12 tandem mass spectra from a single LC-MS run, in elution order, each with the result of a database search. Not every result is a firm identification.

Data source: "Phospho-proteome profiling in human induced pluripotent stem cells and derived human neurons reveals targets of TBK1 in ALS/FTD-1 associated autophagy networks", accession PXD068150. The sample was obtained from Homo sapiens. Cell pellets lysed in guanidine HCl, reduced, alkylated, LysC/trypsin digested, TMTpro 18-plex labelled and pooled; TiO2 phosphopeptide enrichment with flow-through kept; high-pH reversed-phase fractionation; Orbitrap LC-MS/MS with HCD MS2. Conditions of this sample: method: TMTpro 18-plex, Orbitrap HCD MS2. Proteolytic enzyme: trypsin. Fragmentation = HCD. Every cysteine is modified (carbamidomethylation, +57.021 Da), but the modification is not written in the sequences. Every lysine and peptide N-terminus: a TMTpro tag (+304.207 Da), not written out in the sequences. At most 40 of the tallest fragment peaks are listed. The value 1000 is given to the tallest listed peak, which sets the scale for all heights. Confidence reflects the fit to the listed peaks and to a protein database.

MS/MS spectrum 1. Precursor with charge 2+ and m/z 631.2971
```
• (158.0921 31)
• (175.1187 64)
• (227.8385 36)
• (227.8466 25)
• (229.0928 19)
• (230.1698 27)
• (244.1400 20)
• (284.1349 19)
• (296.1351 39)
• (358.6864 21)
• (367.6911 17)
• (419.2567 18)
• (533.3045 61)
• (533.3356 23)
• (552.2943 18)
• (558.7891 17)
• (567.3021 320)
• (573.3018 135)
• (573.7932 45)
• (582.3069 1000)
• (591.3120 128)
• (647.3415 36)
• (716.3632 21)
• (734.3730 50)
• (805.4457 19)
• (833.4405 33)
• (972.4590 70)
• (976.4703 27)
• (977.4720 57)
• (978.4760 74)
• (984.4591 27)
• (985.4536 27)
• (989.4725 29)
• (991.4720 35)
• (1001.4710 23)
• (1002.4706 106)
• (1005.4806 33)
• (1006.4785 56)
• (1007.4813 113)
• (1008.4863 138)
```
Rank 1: NNNSVSS[Phospho]R
How sure: probable, 85%
Runners-up: NNNSVS[Phospho]SR, outside chance, 10%
Localization is not certain.
Matched peaks for the first candidate: [(158.0921, "y1-NH3"), (175.1187, "y1"), (229.0928, "internal NN"), (244.1400, "y2-H3PO4"), (419.2567, "b1"), (533.3045, "b2"), (582.3069, "p-H3PO4++"), (647.3415, "b3"), (716.3632, "b4-H2O"), (734.3730, "b4"), (805.4457, "a5"), (833.4405, "b5")]

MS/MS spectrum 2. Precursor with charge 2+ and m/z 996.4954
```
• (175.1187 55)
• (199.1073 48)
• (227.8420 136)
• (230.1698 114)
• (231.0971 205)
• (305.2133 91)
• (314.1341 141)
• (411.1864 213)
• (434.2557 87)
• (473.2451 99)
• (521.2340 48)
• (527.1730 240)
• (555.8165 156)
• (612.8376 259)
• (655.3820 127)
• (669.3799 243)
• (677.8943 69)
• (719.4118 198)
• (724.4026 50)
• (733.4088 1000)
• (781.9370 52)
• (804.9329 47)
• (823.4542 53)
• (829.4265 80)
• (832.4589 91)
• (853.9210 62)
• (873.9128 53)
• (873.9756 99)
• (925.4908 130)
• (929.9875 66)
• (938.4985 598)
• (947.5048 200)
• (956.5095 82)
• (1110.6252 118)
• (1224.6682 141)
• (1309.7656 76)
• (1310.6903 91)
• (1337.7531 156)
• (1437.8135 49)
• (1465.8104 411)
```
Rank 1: EEKDNIQPTT[Phospho]E
How sure: probable, 90%
Runners-up: EEKDNIQPT[Phospho]TE, outside chance, 10%
Localization is not certain.
Matched peaks for the first candidate: [(199.1073, "internal PT"), (231.0971, "y2-H3PO4"), (305.2133, "whole tag"), (434.2557, "b1"), (527.1730, "y4"), (612.8376, "b5++"), (669.3799, "b6++"), (724.4026, "b7-H2O++"), (733.4088, "b7++"), (781.9370, "b8++"), (823.4542, "b9-H2O++"), (832.4589, "b9++"), (873.9756, "b10-H3PO4++"), (947.5048, "p-H3PO4++"), (1110.6252, "b4"), (1224.6682, "b5"), (1309.7656, "a6"), (1337.7531, "b6"), (1437.8135, "a7"), (1465.8104, "b7")]

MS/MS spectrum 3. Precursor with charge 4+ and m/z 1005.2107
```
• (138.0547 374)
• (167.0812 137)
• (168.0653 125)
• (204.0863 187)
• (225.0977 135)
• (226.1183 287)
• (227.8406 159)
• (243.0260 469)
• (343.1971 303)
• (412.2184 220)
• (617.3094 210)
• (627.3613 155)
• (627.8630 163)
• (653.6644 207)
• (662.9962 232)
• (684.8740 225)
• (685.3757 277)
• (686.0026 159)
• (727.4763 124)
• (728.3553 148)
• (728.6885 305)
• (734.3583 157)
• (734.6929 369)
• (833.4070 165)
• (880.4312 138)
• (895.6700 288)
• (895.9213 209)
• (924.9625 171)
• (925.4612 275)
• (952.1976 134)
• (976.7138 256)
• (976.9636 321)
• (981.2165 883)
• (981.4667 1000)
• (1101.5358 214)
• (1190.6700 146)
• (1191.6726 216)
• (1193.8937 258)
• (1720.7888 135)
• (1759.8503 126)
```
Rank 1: RLLGPAPEDDGGHNDHSQPQASQDQDSHTLS[Phospho]PQV
How sure: uncertain, 50%
Matched peaks: [(343.1971, "y3"), (412.2184, "y4-H3PO4"), (627.3613, "b9++"), (627.8630, "b9++ 13C"), (684.8740, "b10++"), (685.3757, "b10++ 13C"), (727.4763, "b4-NH3"), (734.3583, "b18+++"), (734.6929, "b18+++ 13C"), (924.9625, "b15++"), (925.4612, "b15++ 13C")]

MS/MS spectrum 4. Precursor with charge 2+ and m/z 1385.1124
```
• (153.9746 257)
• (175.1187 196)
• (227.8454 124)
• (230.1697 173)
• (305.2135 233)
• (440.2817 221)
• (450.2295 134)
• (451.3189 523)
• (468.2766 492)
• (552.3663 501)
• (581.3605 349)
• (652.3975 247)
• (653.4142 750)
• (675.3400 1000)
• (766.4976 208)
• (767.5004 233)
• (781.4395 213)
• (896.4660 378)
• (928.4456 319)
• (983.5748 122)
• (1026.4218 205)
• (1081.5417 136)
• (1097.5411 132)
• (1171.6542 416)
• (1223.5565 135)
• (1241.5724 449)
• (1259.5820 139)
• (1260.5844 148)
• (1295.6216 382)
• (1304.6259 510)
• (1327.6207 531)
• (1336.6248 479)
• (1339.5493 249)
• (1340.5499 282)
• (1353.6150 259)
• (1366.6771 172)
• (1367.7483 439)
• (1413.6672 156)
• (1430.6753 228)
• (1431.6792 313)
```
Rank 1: YLAEDSNM[Oxidation]SVPSEPSS[Phospho]PQSSTR
How sure: probable, 90%
Runners-up: YLAEDSNM[Oxidation]SVPSEPS[Phospho]SPQSSTR, outside chance, 10%
Localization is not certain.
Matched peaks for the first candidate: [(175.1187, "y1"), (305.2135, "whole tag"), (440.2817, "a1"), (450.2295, "y4"), (468.2766, "b1"), (581.3605, "b2"), (652.3975, "b3"), (675.3400, "y6"), (781.4395, "b4"), (896.4660, "b5"), (928.4456, "y9-H3PO4"), (1026.4218, "y9"), (1097.5411, "b7"), (1241.5724, "y12-H3PO4"), (1339.5493, "y12"), (1340.5499, "y12 13C"), (1366.6771, "b10-CH4SO"), (1430.6753, "b10"), (1431.6792, "b10 13C")]

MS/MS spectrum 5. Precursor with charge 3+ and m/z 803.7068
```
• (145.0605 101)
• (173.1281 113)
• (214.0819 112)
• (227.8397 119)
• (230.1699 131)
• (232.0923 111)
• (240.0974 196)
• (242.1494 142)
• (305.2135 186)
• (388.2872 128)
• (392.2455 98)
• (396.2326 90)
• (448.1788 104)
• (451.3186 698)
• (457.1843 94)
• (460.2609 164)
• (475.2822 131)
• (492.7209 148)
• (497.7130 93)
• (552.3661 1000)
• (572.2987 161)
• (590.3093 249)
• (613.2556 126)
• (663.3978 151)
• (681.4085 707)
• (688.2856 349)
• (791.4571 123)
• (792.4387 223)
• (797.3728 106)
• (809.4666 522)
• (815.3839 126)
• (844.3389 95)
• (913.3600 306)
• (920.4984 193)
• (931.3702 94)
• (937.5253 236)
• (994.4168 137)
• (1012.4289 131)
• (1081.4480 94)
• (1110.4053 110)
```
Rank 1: ST[Phospho]DSS[Phospho]SVSGSLQQETK
How sure: uncertain, 45%
Runners-up: ST[Phospho]DS[Phospho]SSVSGSLQQETK, uncertain, 40%; ST[Phospho]DSSS[Phospho]VSGSLQQETK, outside chance, 5%
Localization is not certain.
Matched peaks for the first candidate: [(145.0605, "internal SG"), (214.0819, "internal SGS-H2O"), (232.0923, "internal SGS"), (242.1494, "internal LQ"), (305.2135, "whole tag"), (392.2455, "b1"), (396.2326, "y4-H2O++"), (451.3186, "y1"), (460.2609, "y5-H2O++"), (475.2822, "b2-H3PO4"), (552.3661, "y2"), (590.3093, "b3-H3PO4"), (663.3978, "y3-H2O"), (681.4085, "y3"), (688.2856, "b3"), (791.4571, "y4-H2O"), (792.4387, "y4-NH3"), (809.4666, "y4"), (844.3389, "b5-H3PO4"), (920.4984, "y5-NH3"), (931.3702, "b6-H3PO4"), (937.5253, "y5"), (1110.4053, "b7-H2O")]

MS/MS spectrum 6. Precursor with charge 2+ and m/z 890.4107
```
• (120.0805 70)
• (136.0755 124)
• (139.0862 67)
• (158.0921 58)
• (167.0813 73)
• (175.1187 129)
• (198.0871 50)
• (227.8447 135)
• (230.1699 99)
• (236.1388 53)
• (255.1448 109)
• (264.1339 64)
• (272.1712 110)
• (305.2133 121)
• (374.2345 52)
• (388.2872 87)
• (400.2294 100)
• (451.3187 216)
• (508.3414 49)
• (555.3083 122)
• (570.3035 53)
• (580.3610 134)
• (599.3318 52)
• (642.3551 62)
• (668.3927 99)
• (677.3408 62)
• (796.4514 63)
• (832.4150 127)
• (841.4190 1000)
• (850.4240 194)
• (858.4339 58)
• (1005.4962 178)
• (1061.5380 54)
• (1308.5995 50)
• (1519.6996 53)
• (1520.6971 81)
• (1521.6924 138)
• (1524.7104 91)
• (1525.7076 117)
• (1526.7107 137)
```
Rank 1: S[Phospho]STDFSELEQPR
How sure: probable, 95%
Matched peaks: [(120.0805, "immonium F"), (158.0921, "y1-NH3"), (175.1187, "y1"), (255.1448, "y2-NH3"), (272.1712, "y2"), (305.2133, "whole tag"), (400.2294, "y3"), (642.3551, "y5"), (677.3408, "b4-H3PO4"), (841.4190, "p-H3PO4++"), (858.4339, "y7"), (1005.4962, "y8"), (1308.5995, "y11")]

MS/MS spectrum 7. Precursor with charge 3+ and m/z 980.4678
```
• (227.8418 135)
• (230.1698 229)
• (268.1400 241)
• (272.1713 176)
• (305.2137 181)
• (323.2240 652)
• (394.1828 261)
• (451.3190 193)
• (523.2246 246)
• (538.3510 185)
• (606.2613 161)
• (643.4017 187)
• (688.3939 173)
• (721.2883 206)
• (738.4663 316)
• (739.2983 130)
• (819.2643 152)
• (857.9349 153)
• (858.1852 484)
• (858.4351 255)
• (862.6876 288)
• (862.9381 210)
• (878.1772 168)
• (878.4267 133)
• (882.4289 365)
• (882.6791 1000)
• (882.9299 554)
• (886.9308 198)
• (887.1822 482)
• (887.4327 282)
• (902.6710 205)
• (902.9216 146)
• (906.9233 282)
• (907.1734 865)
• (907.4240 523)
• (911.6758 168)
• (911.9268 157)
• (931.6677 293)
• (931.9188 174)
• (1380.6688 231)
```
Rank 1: SNS[Phospho]IDGSNVTVTPGPGEQTVDVEPR
How sure: outside chance, 35%
Runners-up: S[Phospho]NSIDGSNVTVTPGPGEQTVDVEPR, outside chance, 20%; SNSIDGS[Phospho]NVTVTPGPGEQTVDVEPR, outside chance, 5%
Localization is not certain.
Matched peaks for the first candidate: [(272.1713, "y2"), (305.2137, "whole tag"), (688.3939, "b4-H3PO4"), (882.4289, "y17-NH3++"), (882.9299, "y17-NH3++ 13C"), (1380.6688, "y13")]

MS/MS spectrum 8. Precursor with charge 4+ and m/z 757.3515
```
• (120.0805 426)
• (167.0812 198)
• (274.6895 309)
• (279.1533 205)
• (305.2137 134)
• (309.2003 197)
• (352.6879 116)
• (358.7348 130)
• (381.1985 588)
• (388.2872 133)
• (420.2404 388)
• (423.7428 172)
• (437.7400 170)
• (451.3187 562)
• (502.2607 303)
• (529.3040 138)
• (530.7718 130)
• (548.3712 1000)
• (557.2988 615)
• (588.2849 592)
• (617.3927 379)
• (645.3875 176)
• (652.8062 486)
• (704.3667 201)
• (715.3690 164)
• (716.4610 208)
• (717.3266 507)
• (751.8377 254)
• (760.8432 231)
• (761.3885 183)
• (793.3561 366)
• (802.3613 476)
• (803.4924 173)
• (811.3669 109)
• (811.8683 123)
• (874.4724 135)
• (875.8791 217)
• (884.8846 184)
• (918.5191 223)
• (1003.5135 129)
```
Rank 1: DHFGLEGDEESTM[Oxidation]LEDSVS[Phospho]PK
How sure: secure, 99%
Matched peaks: [(120.0805, "immonium F"), (274.6895, "y2++"), (279.1533, "b2++"), (305.2137, "whole tag"), (309.2003, "y3-H3PO4++"), (352.6879, "b3++"), (358.7348, "y4-H3PO4++"), (381.1985, "b4++"), (420.2404, "b1"), (437.7400, "b5++"), (451.3187, "y1"), (502.2607, "b6++"), (529.3040, "a2"), (530.7718, "b7++"), (548.3712, "y2"), (557.2988, "b2"), (588.2849, "b8++"), (617.3927, "y3-H3PO4"), (652.8062, "b9++"), (704.3667, "b3"), (715.3690, "y3"), (716.4610, "y4-H3PO4"), (717.3266, "b10++"), (751.8377, "b11-H2O++"), (760.8432, "b11++"), (761.3885, "b4"), (802.3613, "b12-H2O++"), (803.4924, "y5-H3PO4"), (811.3669, "b12++"), (811.8683, "b12++ 13C"), (874.4724, "b5"), (875.8791, "b13-H2O++"), (884.8846, "b13++"), (918.5191, "y6-H3PO4"), (1003.5135, "b6")]

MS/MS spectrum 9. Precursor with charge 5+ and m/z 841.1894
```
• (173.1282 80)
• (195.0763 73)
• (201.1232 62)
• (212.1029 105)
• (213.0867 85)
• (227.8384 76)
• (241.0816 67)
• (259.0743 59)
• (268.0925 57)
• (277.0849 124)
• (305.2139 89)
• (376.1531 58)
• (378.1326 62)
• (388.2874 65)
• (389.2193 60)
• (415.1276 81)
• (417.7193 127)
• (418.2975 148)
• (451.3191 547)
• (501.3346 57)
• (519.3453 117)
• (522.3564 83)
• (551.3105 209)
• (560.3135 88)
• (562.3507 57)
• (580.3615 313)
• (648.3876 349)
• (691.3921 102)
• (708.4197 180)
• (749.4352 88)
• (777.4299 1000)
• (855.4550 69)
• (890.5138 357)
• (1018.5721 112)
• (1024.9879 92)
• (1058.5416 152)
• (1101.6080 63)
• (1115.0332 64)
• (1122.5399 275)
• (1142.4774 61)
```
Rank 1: LTEELQTVENGYHDNPTLEVM[Oxidation]ETS[Phospho]SEM[Oxidation]QEK
How sure: outside chance, 25%
Runners-up: LTEELQTVENGYHDNPTLEVM[Oxidation]ETSS[Phospho]EM[Oxidation]QEK, outside chance, 20%; LTEELQT[Phospho]VENGYHDNPTLEVM[Oxidation]ETSSEM[Oxidation]QEK, outside chance, 15%; LTEELQTVENGYHDNPTLEVM[Oxidation]ET[Phospho]SSEM[Oxidation]QEK, outside chance, 15%
Localization is not certain.
Matched peaks for the first candidate: [(173.1282, "internal TV-CO"), (201.1232, "internal TV"), (212.1029, "internal NP"), (259.0743, "internal M[Oxidation]E-H2O"), (277.0849, "internal M[Oxidation]E"), (305.2139, "whole tag"), (376.1531, "internal EVM[Oxidation]"), (378.1326, "internal M[Oxidation]ET"), (418.2975, "b1"), (451.3191, "y1"), (501.3346, "b2-H2O"), (519.3453, "b2"), (562.3507, "y2-H2O"), (580.3615, "y2"), (648.3876, "b3"), (691.3921, "y3-NH3"), (708.4197, "y3"), (749.4352, "a4"), (777.4299, "b4"), (855.4550, "y4"), (890.5138, "b5"), (1018.5721, "b6"), (1101.6080, "b7-H2O"), (1115.0332, "b17-NH3++")]

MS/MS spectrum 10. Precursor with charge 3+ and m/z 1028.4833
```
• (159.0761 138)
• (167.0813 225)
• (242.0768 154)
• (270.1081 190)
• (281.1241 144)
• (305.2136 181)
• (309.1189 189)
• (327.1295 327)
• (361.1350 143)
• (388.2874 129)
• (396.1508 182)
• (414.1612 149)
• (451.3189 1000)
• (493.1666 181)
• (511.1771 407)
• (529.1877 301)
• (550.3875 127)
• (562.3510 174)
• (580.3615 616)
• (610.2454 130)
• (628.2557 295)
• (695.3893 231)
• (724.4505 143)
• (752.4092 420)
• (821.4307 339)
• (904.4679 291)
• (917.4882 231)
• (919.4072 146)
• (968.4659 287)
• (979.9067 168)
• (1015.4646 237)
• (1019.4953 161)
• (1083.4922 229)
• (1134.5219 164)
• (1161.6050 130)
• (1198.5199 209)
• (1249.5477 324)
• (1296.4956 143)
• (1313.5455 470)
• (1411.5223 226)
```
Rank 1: DS[Phospho]SIIDPGTEQDLPS[Phospho]PENSSVK
How sure: outside chance, 25%
Runners-up: DSS[Phospho]IIDPGTEQDLPS[Phospho]PENSSVK, outside chance, 25%
Localization is not certain.
Matched peaks for the first candidate: [(305.2136, "whole tag"), (451.3189, "y1"), (550.3875, "y2"), (724.4505, "y4"), (917.4882, "b6-H3PO4"), (1015.4646, "b6"), (1083.4922, "y17-H2O++")]

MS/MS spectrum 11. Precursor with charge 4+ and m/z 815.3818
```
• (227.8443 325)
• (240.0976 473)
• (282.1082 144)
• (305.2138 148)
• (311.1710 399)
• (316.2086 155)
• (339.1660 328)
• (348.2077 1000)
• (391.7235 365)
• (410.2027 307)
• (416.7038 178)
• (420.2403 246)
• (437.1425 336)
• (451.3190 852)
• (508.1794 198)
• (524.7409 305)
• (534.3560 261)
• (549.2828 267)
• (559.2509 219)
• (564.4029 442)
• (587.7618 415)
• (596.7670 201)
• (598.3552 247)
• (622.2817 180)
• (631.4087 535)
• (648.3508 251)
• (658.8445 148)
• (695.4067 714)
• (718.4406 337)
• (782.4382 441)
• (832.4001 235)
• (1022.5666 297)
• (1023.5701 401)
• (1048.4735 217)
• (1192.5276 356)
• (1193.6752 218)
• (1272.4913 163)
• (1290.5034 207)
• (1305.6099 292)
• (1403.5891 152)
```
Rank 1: DEVS[Phospho]DTDSGIILQSGPDS[Phospho]PVSPM[Oxidation]K
How sure: probable, 90%
Matched peaks: [(305.2138, "whole tag"), (316.2086, "y3-CH4SO++"), (348.2077, "y3++"), (391.7235, "y4++"), (420.2403, "b1"), (451.3190, "y1"), (534.3560, "y2-CH4SO"), (549.2828, "b2"), (598.3552, "y2"), (622.2817, "y8-NH3++"), (631.4087, "y3-CH4SO"), (648.3508, "b3"), (658.8445, "y10-H3PO4++"), (695.4067, "y3"), (718.4406, "y4-CH4SO"), (782.4382, "y4"), (832.4001, "b5-H3PO4"), (1048.4735, "b7-H3PO4"), (1192.5276, "b9-H3PO4"), (1272.4913, "b9-H2O"), (1290.5034, "b9"), (1305.6099, "b10-H3PO4"), (1403.5891, "b10")]

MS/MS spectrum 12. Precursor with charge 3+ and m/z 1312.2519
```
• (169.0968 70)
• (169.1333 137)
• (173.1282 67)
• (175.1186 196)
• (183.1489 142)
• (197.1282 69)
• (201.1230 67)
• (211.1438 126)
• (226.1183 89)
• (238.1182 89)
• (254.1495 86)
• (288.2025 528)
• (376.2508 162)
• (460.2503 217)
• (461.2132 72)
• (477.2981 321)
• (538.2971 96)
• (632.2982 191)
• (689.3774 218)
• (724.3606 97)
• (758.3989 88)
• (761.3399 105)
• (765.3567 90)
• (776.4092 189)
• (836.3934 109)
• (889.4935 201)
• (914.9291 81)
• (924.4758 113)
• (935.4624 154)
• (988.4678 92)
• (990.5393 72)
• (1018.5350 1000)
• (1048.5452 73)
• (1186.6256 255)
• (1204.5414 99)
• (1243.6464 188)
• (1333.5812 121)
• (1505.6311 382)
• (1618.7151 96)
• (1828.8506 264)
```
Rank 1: TDEDAVLM[Oxidation]DGM[Oxidation]TESDTAS[Phospho]VNENGLVTVADYISR
How sure: outside chance, 30%
Runners-up: TDEDAVLM[Oxidation]DGM[Oxidation]TES[Phospho]DTASVNENGLVTVADYISR, outside chance, 30%; TDEDAVLM[Oxidation]DGM[Oxidation]T[Phospho]ESDTASVNENGLVTVADYISR, outside chance, 15%; TDEDAVLM[Oxidation]DGM[Oxidation]TESDT[Phospho]ASVNENGLVTVADYISR, outside chance, 15%
Localization is not certain.
Matched peaks for the first candidate: [(175.1186, "y1"), (538.2971, "y4"), (724.3606, "y6"), (765.3567, "b4"), (836.3934, "b5"), (924.4758, "y8"), (935.4624, "b6"), (1048.5452, "b7")]